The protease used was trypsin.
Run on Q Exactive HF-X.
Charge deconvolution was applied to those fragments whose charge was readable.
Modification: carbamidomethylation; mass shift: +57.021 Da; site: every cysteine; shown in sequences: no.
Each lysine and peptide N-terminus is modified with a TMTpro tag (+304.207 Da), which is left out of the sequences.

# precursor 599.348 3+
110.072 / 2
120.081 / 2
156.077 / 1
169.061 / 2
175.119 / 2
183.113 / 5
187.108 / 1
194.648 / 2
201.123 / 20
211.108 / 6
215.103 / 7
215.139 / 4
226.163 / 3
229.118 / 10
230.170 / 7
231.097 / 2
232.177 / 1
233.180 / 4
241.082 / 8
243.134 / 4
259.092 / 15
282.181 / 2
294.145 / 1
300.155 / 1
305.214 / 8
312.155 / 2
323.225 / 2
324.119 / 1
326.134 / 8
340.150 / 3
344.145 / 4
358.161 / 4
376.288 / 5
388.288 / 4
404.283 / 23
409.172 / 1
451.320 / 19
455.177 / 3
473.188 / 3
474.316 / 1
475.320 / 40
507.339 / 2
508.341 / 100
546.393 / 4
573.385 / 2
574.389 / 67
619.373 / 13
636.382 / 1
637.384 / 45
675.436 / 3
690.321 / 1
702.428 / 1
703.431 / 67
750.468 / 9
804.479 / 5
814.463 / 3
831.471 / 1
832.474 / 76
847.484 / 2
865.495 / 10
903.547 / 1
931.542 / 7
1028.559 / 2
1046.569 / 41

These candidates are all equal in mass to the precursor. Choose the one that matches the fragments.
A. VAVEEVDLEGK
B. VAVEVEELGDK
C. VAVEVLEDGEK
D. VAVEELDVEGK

Candidate A: VAVEEVDLEGK. Ion matches (b and y): 13 for A, 8 for B, 7 for C and 9 for D.

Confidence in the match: 0.99
Fragment ions: 508.341: y2; 832.474: b5; 703.431: b4; 574.389: b3; 637.384: y3; 1046.569: b7; 475.320: b2; 404.283: b1; 201.123: internal-VE-CO; 451.320: y1; 259.092: internal-EE; 619.373: y3-H2O; 865.495: y5; 229.118: internal-VE; 750.468: y4; 305.214: whole tag; 241.082: internal-EE-H2O; 326.134: internal-EVD-H2O; 931.542: b6; 215.103: internal-VD; 211.108: internal-VE-H2O; 804.479: a5; 376.288: a1; 215.139: internal-LE-CO; 243.134: internal-LE; 344.145: internal-EVD; 358.161: internal-VEE; 546.393: a3; 340.150: internal-VEE-H2O; 226.163: y1^2; 675.436: a4; 814.463: b5-H2O; 473.188: internal-EEVD; 1028.559: b7-H2O; 847.484: y5-H2O; 231.097: internal-EE-CO; 187.108: internal-VD-CO; 903.547: a6; 300.155: internal-AVE